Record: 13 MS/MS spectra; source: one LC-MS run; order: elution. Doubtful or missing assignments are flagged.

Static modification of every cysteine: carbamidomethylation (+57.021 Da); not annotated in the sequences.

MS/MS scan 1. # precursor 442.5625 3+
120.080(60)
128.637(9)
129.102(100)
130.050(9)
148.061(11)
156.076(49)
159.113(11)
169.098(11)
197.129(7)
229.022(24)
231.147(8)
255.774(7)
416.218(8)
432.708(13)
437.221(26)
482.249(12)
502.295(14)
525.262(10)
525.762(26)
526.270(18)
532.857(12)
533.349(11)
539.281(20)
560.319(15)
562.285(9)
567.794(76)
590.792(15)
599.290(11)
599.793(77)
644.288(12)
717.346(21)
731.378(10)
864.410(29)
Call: KFSVFYRNQH
Est. probability: 99%
Competing matches: none close
Matched intensity: 29%; Cleavages seen: 6 of 9
Marked peaks:
120.080(60) Imm-F
128.637(9) unknown
129.102(100) unknown
130.050(9) unknown
148.061(11) unknown
156.076(49) y1
159.113(11) unknown
169.098(11) unknown
197.129(7) unknown
229.022(24) unknown
231.147(8) unknown
255.774(7) unknown
416.218(8) unknown
432.708(13) y6++
437.221(26) unknown
482.249(12) y7++
502.295(14) unknown
525.262(10) unknown
525.762(26) y8++
526.270(18) unknown
532.857(12) unknown
533.349(11) unknown
539.281(20) unknown
560.319(15) unknown
562.285(9) unknown
567.794(76) unknown
590.792(15) unknown
599.290(11) y9++
599.793(77) unknown
644.288(12) unknown
717.346(21) y5
731.378(10) unknown
864.410(29) y6

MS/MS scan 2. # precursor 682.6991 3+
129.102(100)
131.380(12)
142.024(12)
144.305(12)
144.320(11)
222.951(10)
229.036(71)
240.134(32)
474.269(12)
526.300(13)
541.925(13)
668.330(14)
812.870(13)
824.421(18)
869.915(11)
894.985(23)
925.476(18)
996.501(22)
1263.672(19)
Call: KEPAKTQPAVATAATAAEKY
Est. probability: 90%
Competing matches: none close
Matched intensity: 33%; Cleavages seen: 5 of 19
Marked peaks:
129.102(100) unknown
131.380(12) unknown
142.024(12) unknown
144.305(12) unknown
144.320(11) unknown
222.951(10) unknown
229.036(71) unknown
240.134(32) b2-H2O
474.269(12) unknown
526.300(13) int. PAKTQ
541.925(13) unknown
668.330(14) unknown
812.870(13) unknown
824.421(18) y8
869.915(11) unknown
894.985(23) y18++
925.476(18) y9
996.501(22) y10
1263.672(19) y13

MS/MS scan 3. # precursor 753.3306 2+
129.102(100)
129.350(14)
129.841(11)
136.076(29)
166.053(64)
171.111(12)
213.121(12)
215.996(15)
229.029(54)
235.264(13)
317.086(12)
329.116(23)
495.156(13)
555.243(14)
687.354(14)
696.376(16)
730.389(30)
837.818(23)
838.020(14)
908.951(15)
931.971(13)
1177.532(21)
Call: KLTNSQNFDEYM(ox)
Est. probability: 60%
Competing matches: none close
Marked peaks:
129.102(100) unknown
129.350(14) unknown
129.841(11) unknown
136.076(29) Imm-Y
166.053(64) y1
171.111(12) unknown
213.121(12) unknown
215.996(15) unknown
229.029(54) unknown
235.264(13) unknown
317.086(12) unknown
329.116(23) y2
495.156(13) unknown
555.243(14) unknown
687.354(14) unknown
696.376(16) unknown
730.389(30) unknown
837.818(23) unknown
838.020(14) unknown
908.951(15) unknown
931.971(13) unknown
1177.532(21) b10

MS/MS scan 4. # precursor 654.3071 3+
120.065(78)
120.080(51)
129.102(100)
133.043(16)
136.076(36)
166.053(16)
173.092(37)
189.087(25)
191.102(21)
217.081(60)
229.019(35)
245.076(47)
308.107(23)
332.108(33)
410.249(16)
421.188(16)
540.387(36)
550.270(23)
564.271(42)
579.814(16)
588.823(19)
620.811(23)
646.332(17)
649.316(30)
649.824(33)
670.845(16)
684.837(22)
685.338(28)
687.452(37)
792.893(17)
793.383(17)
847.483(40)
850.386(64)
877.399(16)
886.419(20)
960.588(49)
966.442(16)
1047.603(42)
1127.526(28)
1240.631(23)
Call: KENRLCYYIGATDDAAT
Est. probability: 99%
Competing matches: none close
Matched intensity: 39%; Cleavages seen: 7 of 16
Marked peaks:
120.065(78) y1
120.080(51) unknown
129.102(100) unknown
133.043(16) Imm-C(cam)
136.076(36) Imm-Y
166.053(16) unknown
173.092(37) y2-H2O
189.087(25) unknown
191.102(21) y2
217.081(60) unknown
229.019(35) unknown
245.076(47) unknown
308.107(23) unknown
332.108(33) int. TDD
410.249(16) unknown
421.188(16) unknown
540.387(36) unknown
550.270(23) unknown
564.271(42) b8++
579.814(16) unknown
588.823(19) unknown
620.811(23) b9++
646.332(17) unknown
649.316(30) b10++
649.824(33) unknown
670.845(16) unknown
684.837(22) b11++
685.338(28) b11++ M+1
687.452(37) unknown
792.893(17) unknown
793.383(17) unknown
847.483(40) unknown
850.386(64) b14++
877.399(16) b15-NH3++
886.419(20) unknown
960.588(49) unknown
966.442(16) unknown
1047.603(42) unknown
1127.526(28) b8
1240.631(23) b9

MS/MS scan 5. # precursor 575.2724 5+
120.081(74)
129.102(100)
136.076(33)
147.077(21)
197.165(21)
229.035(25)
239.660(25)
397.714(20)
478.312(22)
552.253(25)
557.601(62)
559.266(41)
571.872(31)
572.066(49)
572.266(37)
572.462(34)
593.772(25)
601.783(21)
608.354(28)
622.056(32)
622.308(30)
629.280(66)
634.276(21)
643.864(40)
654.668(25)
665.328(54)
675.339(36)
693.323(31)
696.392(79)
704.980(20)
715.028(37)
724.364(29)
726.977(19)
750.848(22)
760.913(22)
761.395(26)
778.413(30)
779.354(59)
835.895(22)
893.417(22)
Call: KIVHAFDM(ox)EDLGDKAVYCRCWRS
Est. probability: 90%
Competing matches: none close
Matched intensity: 38%; Cleavages seen: 8 of 22
Marked peaks:
120.081(74) Imm-F
129.102(100) unknown
136.076(33) Imm-Y
147.077(21) unknown
197.165(21) unknown
229.035(25) unknown
239.660(25) b4++
397.714(20) b7-NH3++
478.312(22) b4
552.253(25) unknown
557.601(62) y13+++
559.266(41) unknown
571.872(31) p-NH3^5
572.066(49) unknown
572.266(37) unknown
572.462(34) unknown
593.772(25) y8++
601.783(21) b10++
608.354(28) unknown
622.056(32) unknown
622.308(30) unknown
629.280(66) y9++
634.276(21) unknown
643.864(40) unknown
654.668(25) unknown
665.328(54) unknown
675.339(36) unknown
693.323(31) y10++
696.392(79) unknown
704.980(20) unknown
715.028(37) unknown
724.364(29) unknown
726.977(19) unknown
750.848(22) y11++
760.913(22) unknown
761.395(26) unknown
778.413(30) unknown
779.354(59) y12++
835.895(22) y13++
893.417(22) y14++

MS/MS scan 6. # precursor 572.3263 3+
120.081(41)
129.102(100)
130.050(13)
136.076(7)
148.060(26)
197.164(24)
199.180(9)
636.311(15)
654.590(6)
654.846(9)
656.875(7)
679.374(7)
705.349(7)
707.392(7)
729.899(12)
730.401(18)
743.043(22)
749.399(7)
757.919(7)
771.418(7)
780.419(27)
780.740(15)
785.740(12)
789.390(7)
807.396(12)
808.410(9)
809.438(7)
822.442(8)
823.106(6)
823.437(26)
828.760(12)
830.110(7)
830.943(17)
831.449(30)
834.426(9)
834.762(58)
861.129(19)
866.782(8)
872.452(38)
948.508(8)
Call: KLLNIQQQLTCSLR
Est. probability: 60%
Competing matches: none close
Marked peaks:
120.081(41) unknown
129.102(100) unknown
130.050(13) unknown
136.076(7) unknown
148.060(26) unknown
197.164(24) unknown
199.180(9) unknown
636.311(15) y5
654.590(6) unknown
654.846(9) unknown
656.875(7) unknown
679.374(7) unknown
705.349(7) unknown
707.392(7) unknown
729.899(12) unknown
730.401(18) unknown
743.043(22) unknown
749.399(7) y6
757.919(7) unknown
771.418(7) unknown
780.419(27) unknown
780.740(15) unknown
785.740(12) unknown
789.390(7) unknown
807.396(12) unknown
808.410(9) unknown
809.438(7) unknown
822.442(8) unknown
823.106(6) unknown
823.437(26) unknown
828.760(12) unknown
830.110(7) unknown
830.943(17) unknown
831.449(30) unknown
834.426(9) unknown
834.762(58) unknown
861.129(19) unknown
866.782(8) unknown
872.452(38) unknown
948.508(8) unknown

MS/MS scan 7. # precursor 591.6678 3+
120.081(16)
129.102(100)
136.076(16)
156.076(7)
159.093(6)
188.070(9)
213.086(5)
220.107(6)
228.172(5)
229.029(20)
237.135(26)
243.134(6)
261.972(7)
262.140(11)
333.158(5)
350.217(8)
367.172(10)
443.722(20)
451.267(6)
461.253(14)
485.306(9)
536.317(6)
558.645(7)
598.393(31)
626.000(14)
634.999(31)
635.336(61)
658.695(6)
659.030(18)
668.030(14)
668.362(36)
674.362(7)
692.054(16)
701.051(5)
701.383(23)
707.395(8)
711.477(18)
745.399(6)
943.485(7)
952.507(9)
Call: KLTAALLESTANVKQW
Est. probability: 90%
Competing matches: none close
Matched intensity: 15%; Cleavages seen: 7 of 15
Marked peaks:
120.081(16) unknown
129.102(100) unknown
136.076(16) unknown
156.076(7) unknown
159.093(6) Imm-W
188.070(9) unknown
213.086(5) unknown
220.107(6) unknown
228.172(5) unknown
229.029(20) unknown
237.135(26) unknown
243.134(6) unknown
261.972(7) unknown
262.140(11) unknown
333.158(5) y2
350.217(8) unknown
367.172(10) unknown
443.722(20) unknown
451.267(6) unknown
461.253(14) y3
485.306(9) b5
536.317(6) unknown
558.645(7) unknown
598.393(31) b6
626.000(14) unknown
634.999(31) unknown
635.336(61) unknown
658.695(6) unknown
659.030(18) unknown
668.030(14) unknown
668.362(36) unknown
674.362(7) y5
692.054(16) unknown
701.051(5) unknown
701.383(23) unknown
707.395(8) unknown
711.477(18) b7
745.399(6) y6
943.485(7) unknown
952.507(9) unknown

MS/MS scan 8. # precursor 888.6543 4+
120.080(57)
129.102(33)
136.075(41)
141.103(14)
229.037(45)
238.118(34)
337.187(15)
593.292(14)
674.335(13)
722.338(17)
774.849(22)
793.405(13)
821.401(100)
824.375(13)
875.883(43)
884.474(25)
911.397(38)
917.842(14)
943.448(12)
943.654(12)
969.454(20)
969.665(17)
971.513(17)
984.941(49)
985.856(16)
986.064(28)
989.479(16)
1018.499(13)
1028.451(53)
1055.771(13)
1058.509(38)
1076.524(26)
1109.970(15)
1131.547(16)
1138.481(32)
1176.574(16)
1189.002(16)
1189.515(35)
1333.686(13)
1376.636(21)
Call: KYSDVEVPASVTGYSFASDGDSGTCSPLRHSFQ
Est. probability: 99%
Competing matches: none close
Matched intensity: 66%; Cleavages seen: 18 of 32
Marked peaks:
120.080(57) Imm-F
129.102(33) unknown
136.075(41) Imm-Y
141.103(14) unknown
229.037(45) unknown
238.118(34) unknown
337.187(15) unknown
593.292(14) b5
674.335(13) y5
722.338(17) b6
774.849(22) y14++
793.405(13) a7
821.401(100) b7
824.375(13) unknown
875.883(43) y16++
884.474(25) y7
911.397(38) y17++
917.842(14) unknown
943.448(12) unknown
943.654(12) unknown
969.454(20) unknown
969.665(17) unknown
971.513(17) y8
984.941(49) y18++
985.856(16) unknown
986.064(28) unknown
989.479(16) b9
1018.499(13) unknown
1028.451(53) y19++
1055.771(13) unknown
1058.509(38) b10-H2O
1076.524(26) b10
1109.970(15) y20++
1131.547(16) y9
1138.481(32) y21++
1176.574(16) unknown
1189.002(16) y22++
1189.515(35) unknown
1333.686(13) b13
1376.636(21) y12

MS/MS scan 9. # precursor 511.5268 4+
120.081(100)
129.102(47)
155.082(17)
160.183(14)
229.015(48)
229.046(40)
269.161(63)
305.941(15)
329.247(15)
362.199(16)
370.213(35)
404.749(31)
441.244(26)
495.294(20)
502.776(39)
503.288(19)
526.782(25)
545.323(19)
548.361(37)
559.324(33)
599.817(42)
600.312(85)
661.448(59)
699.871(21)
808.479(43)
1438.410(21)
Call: KKVPEFQFLIGDEAATHL
Est. probability: 90%
Competing matches: none close
Matched intensity: 37%; Cleavages seen: 6 of 17
Marked peaks:
120.081(100) Imm-F
129.102(47) b2++
155.082(17) unknown
160.183(14) unknown
229.015(48) unknown
229.046(40) unknown
269.161(63) y2
305.941(15) unknown
329.247(15) unknown
362.199(16) unknown
370.213(35) y3
404.749(31) unknown
441.244(26) y4
495.294(20) unknown
502.776(39) b8++
503.288(19) unknown
526.782(25) unknown
545.323(19) unknown
548.361(37) unknown
559.324(33) b9++
599.817(42) unknown
600.312(85) unknown
661.448(59) unknown
699.871(21) unknown
808.479(43) unknown
1438.410(21) unknown

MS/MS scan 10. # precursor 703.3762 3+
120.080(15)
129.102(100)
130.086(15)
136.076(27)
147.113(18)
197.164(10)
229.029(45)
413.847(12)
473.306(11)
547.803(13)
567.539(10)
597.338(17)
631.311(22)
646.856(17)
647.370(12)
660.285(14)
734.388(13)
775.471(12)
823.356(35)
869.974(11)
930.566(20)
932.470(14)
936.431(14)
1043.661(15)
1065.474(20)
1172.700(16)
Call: KEEASDYLELDTIKNLVK
Est. probability: 90%
Competing matches: none close
Matched intensity: 58%; Cleavages seen: 7 of 17
Marked peaks:
120.080(15) unknown
129.102(100) y1-H2O
130.086(15) y1-NH3
136.076(27) Imm-Y
147.113(18) y1
197.164(10) unknown
229.029(45) unknown
413.847(12) unknown
473.306(11) y4
547.803(13) unknown
567.539(10) unknown
597.338(17) unknown
631.311(22) unknown
646.856(17) unknown
647.370(12) unknown
660.285(14) b6
734.388(13) unknown
775.471(12) unknown
823.356(35) b7
869.974(11) unknown
930.566(20) y8
932.470(14) unknown
936.431(14) b8
1043.661(15) y9
1065.474(20) b9
1172.700(16) y10

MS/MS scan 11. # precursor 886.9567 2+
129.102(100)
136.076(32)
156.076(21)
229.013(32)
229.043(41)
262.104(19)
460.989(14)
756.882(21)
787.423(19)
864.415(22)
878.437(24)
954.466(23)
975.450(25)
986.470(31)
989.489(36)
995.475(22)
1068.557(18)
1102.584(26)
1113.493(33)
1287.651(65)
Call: KDLEGQLSDLEQRLE
Est. probability: 90%
Competing matches: none close
Matched intensity: 36%; Cleavages seen: 5 of 14
Marked peaks:
129.102(100) unknown
136.076(32) unknown
156.076(21) unknown
229.013(32) unknown
229.043(41) unknown
262.104(19) unknown
460.989(14) unknown
756.882(21) b13++
787.423(19) y6
864.415(22) unknown
878.437(24) p-NH3++
954.466(23) unknown
975.450(25) unknown
986.470(31) b9
989.489(36) y8
995.475(22) unknown
1068.557(18) unknown
1102.584(26) y9
1113.493(33) unknown
1287.651(65) y11

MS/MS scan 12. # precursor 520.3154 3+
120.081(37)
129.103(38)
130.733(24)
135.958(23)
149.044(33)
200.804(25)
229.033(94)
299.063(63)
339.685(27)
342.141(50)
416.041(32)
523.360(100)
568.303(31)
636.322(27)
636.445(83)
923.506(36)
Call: KALPLIVGAQLIHAD
Est. probability: 90%
Competing matches: none close
Matched intensity: 40%; Cleavages seen: 4 of 14
Marked peaks:
120.081(37) unknown
129.103(38) unknown
130.733(24) unknown
135.958(23) unknown
149.044(33) unknown
200.804(25) unknown
229.033(94) unknown
299.063(63) unknown
339.685(27) y6-H2O++
342.141(50) y3
416.041(32) unknown
523.360(100) b5
568.303(31) y5
636.322(27) unknown
636.445(83) b6
923.506(36) unknown

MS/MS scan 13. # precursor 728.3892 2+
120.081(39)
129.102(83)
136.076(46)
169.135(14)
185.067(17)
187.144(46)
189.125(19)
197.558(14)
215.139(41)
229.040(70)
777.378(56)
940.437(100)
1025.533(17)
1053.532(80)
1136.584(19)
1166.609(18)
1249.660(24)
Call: KDFVSEAYLITLG
Est. probability: 45%
Competing matches: KDFVSEAYLLTLG 45%
Marked peaks for the leading candidate:
120.081(39) Imm-F
129.102(83) unknown
136.076(46) Imm-Y
169.135(14) unknown
185.067(17) unknown
187.144(46) int. IT-CO
189.125(19) y2
197.558(14) unknown
215.139(41) int. IT
229.040(70) unknown
777.378(56) b7
940.437(100) b8
1025.533(17) a9
1053.532(80) b9
1136.584(19) unknown
1166.609(18) b10
1249.660(24) b11-H2O

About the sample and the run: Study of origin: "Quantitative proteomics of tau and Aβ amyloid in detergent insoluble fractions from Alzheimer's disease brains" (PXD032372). The sample comes from Homo sapiens. Experimental condition: material: frontal cortex; clinical group: Alzheimer's disease. Digestion enzyme: Lys-N. MS instrument: Orbitrap Eclipse | fragmentation: HCD.